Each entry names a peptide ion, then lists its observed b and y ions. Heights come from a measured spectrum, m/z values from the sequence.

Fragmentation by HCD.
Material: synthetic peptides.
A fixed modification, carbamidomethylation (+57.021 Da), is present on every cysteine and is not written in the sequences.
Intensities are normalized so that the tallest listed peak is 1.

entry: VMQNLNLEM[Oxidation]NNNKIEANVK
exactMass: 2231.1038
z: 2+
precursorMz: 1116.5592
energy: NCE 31
mz: [147.113, 359.175, 360.224, 431.261, 473.218, 560.304, 586.302, 673.388, 823.912, 937.475, 1143.612, 1290.647, 1419.690, 1532.774, 1646.817, 1986.937]
intensity: [0.28, 0.41, 0.47, 0.85, 0.51, 1.00, 0.37, 0.56, 0.28, 0.23, 0.35, 0.35, 0.52, 0.29, 0.54, 0.25]
assignment: ["y1", "b3", "y3", "y4", "b4", "y5", "b5", "y6", "y14²⁺", "y16²⁺", "y10", "y11", "y12", "y13", "y14", "b17"]

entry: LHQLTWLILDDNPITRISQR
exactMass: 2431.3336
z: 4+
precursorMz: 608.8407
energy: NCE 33
mz: [175.119, 251.150, 379.209, 390.210, 390.214, 446.756, 476.592, 485.793, 492.293, 503.298, 542.815, 593.341, 600.328, 657.842, 714.384, 770.926, 779.420, 780.414, 827.468, 892.504, 1005.588]
intensity: [0.04, 0.04, 0.06, 0.03, 0.03, 0.03, 0.01, 0.11, 0.06, 0.01, 0.36, 0.08, 0.30, 0.59, 1.00, 0.52, 0.21, 0.09, 0.09, 0.19, 0.05]
assignment: ["y1", "b2", "b3", "y3", "b6²⁺", "b7²⁺", "y12³⁺", "y8²⁺", "b4", "b8²⁺", "y9²⁺", "b5", "y10²⁺", "y11²⁺", "y12²⁺", "y13²⁺", "b6", "b13²⁺", "y14²⁺", "b7", "b8"]

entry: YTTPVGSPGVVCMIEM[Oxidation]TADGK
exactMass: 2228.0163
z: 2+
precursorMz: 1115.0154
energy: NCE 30
mz: [147.113, 204.134, 319.161, 491.246, 638.281, 706.341, 762.349, 767.324, 880.408, 932.436, 982.960, 1171.479, 1270.548, 1369.616, 1523.690, 1610.722, 1667.744]
intensity: [0.13, 0.63, 0.12, 0.35, 0.45, 0.14, 0.62, 0.60, 0.40, 0.91, 0.14, 0.77, 0.60, 0.18, 1.00, 0.17, 0.32]
assignment: ["y1", "y2", "y3", "y5", "y6", "b7", "y14²⁺", "y7", "y8", "y18²⁺", "y19²⁺", "y10", "y11", "y12", "y14", "y15", "y16"]

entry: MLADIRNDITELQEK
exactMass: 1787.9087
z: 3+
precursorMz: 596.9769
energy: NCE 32
mz: [147.113, 245.132, 276.155, 316.169, 404.214, 465.229, 517.298, 623.325, 646.341, 679.867, 693.358, 737.381, 747.388, 772.899, 829.441, 860.472, 929.451]
intensity: [0.13, 0.24, 0.09, 0.02, 0.05, 0.03, 0.10, 0.03, 0.05, 0.69, 0.02, 0.17, 0.14, 1.00, 0.42, 0.04, 0.04]
assignment: ["y1", "b2", "y2", "b3", "y3", "b8²⁺", "y4", "y10²⁺", "y5", "y11²⁺", "b12²⁺", "y12²⁺", "y6", "y13²⁺", "y14²⁺", "y7", "b8"]

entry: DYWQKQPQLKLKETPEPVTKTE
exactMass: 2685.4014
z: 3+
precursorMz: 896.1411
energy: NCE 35
mz: [148.060, 249.108, 279.098, 337.690, 377.203, 425.198, 465.177, 478.251, 593.235, 629.830, 674.372, 714.885, 721.330, 778.933, 843.454, 849.389, 870.991, 893.978, 900.467, 919.517, 1001.515, 1007.026, 1130.558, 1258.652, 1371.737]
intensity: [0.25, 0.77, 0.60, 0.03, 1.00, 0.03, 0.83, 0.68, 0.30, 0.06, 0.76, 0.10, 0.09, 0.05, 0.07, 0.82, 0.05, 0.09, 0.32, 0.16, 0.15, 0.06, 0.11, 0.09, 0.06]
assignment: ["y1", "y2", "b2", "y6²⁺", "y3", "b6²⁺", "b3", "y4", "b4", "y11²⁺", "y6", "b11²⁺", "b5", "b12²⁺", "b13²⁺", "b6", "y15²⁺", "b14²⁺", "y8", "y16²⁺", "y9", "b16²⁺", "y10", "y11", "y12"]

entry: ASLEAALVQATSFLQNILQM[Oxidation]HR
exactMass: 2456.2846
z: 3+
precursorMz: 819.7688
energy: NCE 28
mz: [401.203, 472.240, 543.277, 656.361, 752.390, 787.909, 813.440, 851.938, 901.473, 958.015, 993.533, 1029.052, 1093.573]
intensity: [0.22, 0.13, 0.20, 0.14, 0.33, 0.41, 0.25, 0.59, 1.00, 0.86, 0.69, 0.72, 0.38]
assignment: ["b4", "b5", "b6", "b7", "y12²⁺", "y13²⁺", "y6", "y14²⁺", "y15²⁺", "y16²⁺", "y17²⁺", "y18²⁺", "y19²⁺"]

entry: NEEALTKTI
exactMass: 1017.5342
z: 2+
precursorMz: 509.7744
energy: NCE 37
mz: [132.102, 233.150, 244.093, 288.192, 361.245, 373.135, 444.173, 462.292, 557.257, 575.376, 646.413, 658.304, 775.456, 887.447, 904.499]
intensity: [0.25, 0.42, 1.00, 0.01, 0.56, 0.52, 0.22, 0.46, 0.04, 0.18, 0.22, 0.02, 0.11, 0.03, 0.01]
assignment: ["y1", "y2", "b2", "y5²⁺", "y3", "b3", "b4", "y4", "b5", "y5", "y6", "b6", "y7", "b8", "y8"]

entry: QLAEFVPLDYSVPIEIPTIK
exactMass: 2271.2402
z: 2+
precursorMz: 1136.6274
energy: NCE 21
mz: [147.113, 242.150, 260.197, 313.187, 361.245, 442.230, 458.297, 571.381, 589.298, 688.366, 700.424, 785.419, 792.948, 813.508, 842.482, 898.503, 910.561, 916.016, 980.538, 1009.629, 1013.530, 1016.056, 1096.661, 1176.594, 1259.725, 1263.626, 1362.694, 1374.751, 1487.836, 1572.831, 1584.888, 1683.957, 1701.873, 1814.958, 1831.025, 1960.068]
intensity: [0.01, 0.04, 0.01, 0.05, 0.01, 0.09, 0.35, 0.06, 0.18, 1.00, 0.03, 0.01, 0.07, 0.01, 0.02, 0.02, 0.39, 0.01, 0.01, 0.04, 0.04, 0.02, 0.06, 0.04, 0.06, 0.02, 0.11, 0.04, 0.01, 0.01, 0.96, 0.07, 0.01, 0.05, 0.03, 0.01]
assignment: ["y1", "b2", "y2", "b3", "y3", "b4", "y4", "y5", "b5", "b6", "y6", "b7", "y14²⁺", "y7", "y15²⁺", "b8", "y8", "y16²⁺", "y17²⁺", "y9", "b9", "y18²⁺", "y10", "b10", "y11", "b11", "b12", "y12", "y13", "b14", "y14", "y15", "b15", "b16", "y16", "y17"]

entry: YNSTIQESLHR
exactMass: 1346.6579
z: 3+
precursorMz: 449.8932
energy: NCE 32
mz: [156.593, 175.119, 213.135, 256.651, 278.114, 312.178, 365.146, 385.201, 425.262, 441.743, 466.193, 492.267, 512.294, 535.783, 579.277, 592.805, 641.337, 769.395, 882.479, 983.527]
intensity: [0.03, 0.37, 0.03, 0.05, 0.26, 0.38, 0.03, 0.11, 0.22, 0.16, 0.03, 0.07, 0.64, 0.11, 0.02, 0.05, 0.92, 1.00, 0.31, 0.09]
assignment: ["y2²⁺", "y1", "y3²⁺", "y4²⁺", "b2", "y2", "b3", "y6²⁺", "y3", "y7²⁺", "b4", "y8²⁺", "y4", "y9²⁺", "b5", "y10²⁺", "y5", "y6", "y7", "y8"]

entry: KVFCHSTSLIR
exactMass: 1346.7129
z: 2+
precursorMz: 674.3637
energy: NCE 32
mz: [175.119, 228.171, 288.203, 375.239, 401.287, 407.233, 487.248, 488.319, 530.766, 535.270, 560.782, 589.367, 610.316, 672.329, 676.399, 813.458, 860.408, 947.440, 973.488, 1060.524, 1120.557, 1173.609, 1219.625]
intensity: [0.50, 0.11, 0.07, 0.11, 0.04, 0.41, 0.29, 0.12, 0.03, 0.06, 1.00, 0.20, 0.38, 0.09, 0.83, 0.91, 0.02, 0.04, 0.67, 0.05, 0.92, 0.08, 0.26]
assignment: ["y1", "b2", "y2", "b3", "y3", "y7²⁺", "y8²⁺", "y4", "b9²⁺", "b4", "y9²⁺", "y5", "y10²⁺", "b5", "y6", "y7", "b7", "b8", "y8", "b9", "y9", "b10", "y10"]